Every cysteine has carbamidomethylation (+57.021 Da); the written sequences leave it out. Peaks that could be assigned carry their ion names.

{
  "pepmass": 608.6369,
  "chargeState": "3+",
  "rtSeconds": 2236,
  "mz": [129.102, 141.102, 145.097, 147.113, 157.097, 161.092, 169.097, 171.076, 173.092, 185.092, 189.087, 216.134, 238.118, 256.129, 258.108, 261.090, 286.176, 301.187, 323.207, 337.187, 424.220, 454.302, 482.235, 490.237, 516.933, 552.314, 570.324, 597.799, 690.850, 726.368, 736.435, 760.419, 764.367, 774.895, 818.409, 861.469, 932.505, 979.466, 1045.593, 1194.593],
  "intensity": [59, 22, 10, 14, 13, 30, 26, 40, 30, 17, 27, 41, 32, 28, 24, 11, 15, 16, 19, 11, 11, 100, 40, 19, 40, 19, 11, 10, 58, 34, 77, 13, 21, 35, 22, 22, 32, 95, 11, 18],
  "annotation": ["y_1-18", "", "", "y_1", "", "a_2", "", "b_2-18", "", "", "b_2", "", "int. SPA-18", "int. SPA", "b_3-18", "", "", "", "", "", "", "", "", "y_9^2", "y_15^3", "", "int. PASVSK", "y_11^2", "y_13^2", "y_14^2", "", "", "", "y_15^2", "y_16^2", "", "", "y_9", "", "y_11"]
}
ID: TSSPASVSKPAFQNSGMK (probable, 90%)
Elemental formula: C77H126N22O27S; Monoisotopic mass: 1822.8883 Da; Matched intensity: 51%; Cleavages seen: 7 of 17; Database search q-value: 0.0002; Protein: Coatomer subunit delta (A0A0F7SJT5); Protein positions: 218-235; Species: Phaffia rhodozyma; Order not shown by the fragments: T1-S2, S6-V7, S8-K9, P10-M17
Looks chimeric with: TAIATTAISSPGK (2+), giving 173.092 (b_2); 286.176 (b_3); 301.187 (y_3); 760.419 (y_8); 861.469 (y_9); 932.505 (y_10); 1045.593 (y_11)

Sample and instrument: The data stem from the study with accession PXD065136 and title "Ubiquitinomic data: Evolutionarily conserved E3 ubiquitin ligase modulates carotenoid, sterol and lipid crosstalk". The sample under study is from Phaffia rhodozyma. Proteins were extracted from 12 h cultures in urea buffer, alkylated with iodoacetamide, digested with trypsin and desalted on C18. K-ε-GG peptides were enriched by antibody. Analysis used nanoLC C18 on a Q Exactive HF-X in positive mode, DDA top20 with HCD. Sample details: strain: CBS 6938; material: cells; time: 12 h culture; extract: K-ε-GG ubiquitin remnant peptide enrichment. For digestion, trypsin was used. MS2 spectra: HCD, acquired on Q Exactive HF-X.